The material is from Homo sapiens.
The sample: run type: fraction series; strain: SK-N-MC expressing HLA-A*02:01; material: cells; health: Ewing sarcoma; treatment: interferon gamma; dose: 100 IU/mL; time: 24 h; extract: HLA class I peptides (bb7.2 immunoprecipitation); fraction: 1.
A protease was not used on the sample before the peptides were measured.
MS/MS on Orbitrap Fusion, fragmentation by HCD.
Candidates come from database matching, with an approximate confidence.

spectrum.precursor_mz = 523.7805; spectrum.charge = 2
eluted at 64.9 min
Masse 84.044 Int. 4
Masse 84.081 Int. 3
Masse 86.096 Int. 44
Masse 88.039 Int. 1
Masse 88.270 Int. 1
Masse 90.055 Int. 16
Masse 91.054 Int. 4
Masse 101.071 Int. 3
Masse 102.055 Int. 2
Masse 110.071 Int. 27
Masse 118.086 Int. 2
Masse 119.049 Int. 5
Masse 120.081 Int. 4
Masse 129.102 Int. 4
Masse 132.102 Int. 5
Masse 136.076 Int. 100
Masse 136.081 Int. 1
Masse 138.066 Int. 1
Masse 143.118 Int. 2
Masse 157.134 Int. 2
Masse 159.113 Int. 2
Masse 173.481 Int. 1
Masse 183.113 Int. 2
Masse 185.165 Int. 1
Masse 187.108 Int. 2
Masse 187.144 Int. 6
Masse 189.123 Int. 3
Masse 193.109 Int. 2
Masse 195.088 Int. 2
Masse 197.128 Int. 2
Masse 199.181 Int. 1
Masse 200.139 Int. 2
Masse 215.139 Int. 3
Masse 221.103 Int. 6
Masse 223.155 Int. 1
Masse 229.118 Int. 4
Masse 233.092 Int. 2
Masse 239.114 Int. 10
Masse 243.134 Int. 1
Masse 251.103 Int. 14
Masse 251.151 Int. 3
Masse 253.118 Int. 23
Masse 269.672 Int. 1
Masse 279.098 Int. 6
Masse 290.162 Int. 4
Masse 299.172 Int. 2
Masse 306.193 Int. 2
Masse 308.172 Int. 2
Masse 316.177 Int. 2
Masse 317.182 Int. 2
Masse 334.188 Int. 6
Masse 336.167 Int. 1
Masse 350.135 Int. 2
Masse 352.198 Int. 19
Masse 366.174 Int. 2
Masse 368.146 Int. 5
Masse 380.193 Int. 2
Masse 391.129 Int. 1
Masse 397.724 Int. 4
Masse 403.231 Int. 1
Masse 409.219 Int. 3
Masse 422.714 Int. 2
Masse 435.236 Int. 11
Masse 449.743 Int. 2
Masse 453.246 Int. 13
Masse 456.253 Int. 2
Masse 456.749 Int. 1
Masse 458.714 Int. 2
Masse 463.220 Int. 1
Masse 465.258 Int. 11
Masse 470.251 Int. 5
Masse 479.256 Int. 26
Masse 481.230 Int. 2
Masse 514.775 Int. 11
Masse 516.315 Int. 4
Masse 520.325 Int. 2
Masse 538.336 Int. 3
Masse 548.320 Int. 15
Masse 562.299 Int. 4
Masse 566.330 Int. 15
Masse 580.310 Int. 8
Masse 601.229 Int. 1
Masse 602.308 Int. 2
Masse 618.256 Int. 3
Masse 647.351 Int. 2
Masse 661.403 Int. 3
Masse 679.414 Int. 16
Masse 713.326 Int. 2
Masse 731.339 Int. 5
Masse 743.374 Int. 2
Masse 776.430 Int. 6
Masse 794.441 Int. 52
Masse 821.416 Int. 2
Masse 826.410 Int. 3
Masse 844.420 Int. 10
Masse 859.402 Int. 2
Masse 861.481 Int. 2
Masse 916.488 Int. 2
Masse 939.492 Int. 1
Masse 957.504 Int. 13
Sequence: TLHTIIDYA (confidence 99%)
Modified residues: none
Monoisotopic mass: 1045.5444 Da
Error: +1.9 ppm
Intensity explained: 75%
Bond coverage: 7 of 8
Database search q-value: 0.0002
Assigned peaks: 136.076: Imm-Y | 794.441: b7 | 86.096: Imm-L/I | 110.071: Imm-H | 479.256: b8++ | 253.118: y2 | 352.198: b3 | 679.414: b6 | 90.055: y1 | 548.320: b5-H2O | 566.330: b5 | 251.103: internal DY-CO | 957.504: b8 | 453.246: b4 | 514.775: precursor-H2O++ | 435.236: b4-H2O | 239.114: internal HT | 776.430: b7-H2O | 279.098: internal DY | 334.188: b3-H2O | 187.144: a2 | 221.103: internal HT-H2O | 368.146: y3 | 470.251: b8-H2O++ | 397.724: b7++ | 229.118: internal ID | 215.139: b2 | 538.336: a5 | 251.151: internal LH | 661.403: b6-H2O | 481.230: y4 | 197.128: b2-H2O | 350.135: y3-H2O | 88.039: Imm-D | 223.155: internal LH-CO | 939.492: b8-H2O | 463.220: y4-H2O